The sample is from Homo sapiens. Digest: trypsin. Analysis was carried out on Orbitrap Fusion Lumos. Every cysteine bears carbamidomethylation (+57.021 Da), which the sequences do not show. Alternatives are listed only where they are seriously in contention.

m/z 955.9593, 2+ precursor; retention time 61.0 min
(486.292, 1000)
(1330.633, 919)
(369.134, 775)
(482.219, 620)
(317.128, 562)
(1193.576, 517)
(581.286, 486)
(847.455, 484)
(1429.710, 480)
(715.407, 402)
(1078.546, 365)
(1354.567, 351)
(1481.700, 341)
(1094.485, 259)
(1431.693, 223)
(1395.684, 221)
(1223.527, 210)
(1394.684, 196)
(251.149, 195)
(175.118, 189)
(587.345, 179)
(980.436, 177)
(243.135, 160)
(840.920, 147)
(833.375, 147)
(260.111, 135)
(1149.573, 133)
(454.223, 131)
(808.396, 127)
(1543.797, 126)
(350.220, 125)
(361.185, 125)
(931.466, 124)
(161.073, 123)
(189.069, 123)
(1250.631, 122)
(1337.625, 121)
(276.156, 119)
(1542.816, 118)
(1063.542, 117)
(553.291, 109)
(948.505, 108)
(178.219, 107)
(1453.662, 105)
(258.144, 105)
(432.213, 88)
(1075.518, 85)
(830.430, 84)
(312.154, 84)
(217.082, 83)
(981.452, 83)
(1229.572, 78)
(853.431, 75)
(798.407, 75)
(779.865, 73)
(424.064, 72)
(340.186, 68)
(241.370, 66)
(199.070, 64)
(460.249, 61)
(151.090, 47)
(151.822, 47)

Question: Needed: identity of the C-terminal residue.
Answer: R (arginine).

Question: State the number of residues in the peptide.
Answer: Length: 16 residues.

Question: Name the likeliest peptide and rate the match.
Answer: ACHLVHDFTDAVIQER, very strong, 99%

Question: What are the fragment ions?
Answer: 175.118 y1, 432.213 y3, 715.407 y6, 830.430 y7, 1078.546 y9, 1193.576 y10, 1330.633 y11, 1429.710 y12, 369.134 b3, 482.219 b4, 581.286 b5, 833.375 b7, 980.436 b8, 454.223 a4, 553.291 a5, 199.070 internal-TD-H2O, 217.082 internal-TD, 251.149 internal-HL, 350.220 internal-HLV

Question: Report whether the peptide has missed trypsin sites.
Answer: No site was missed.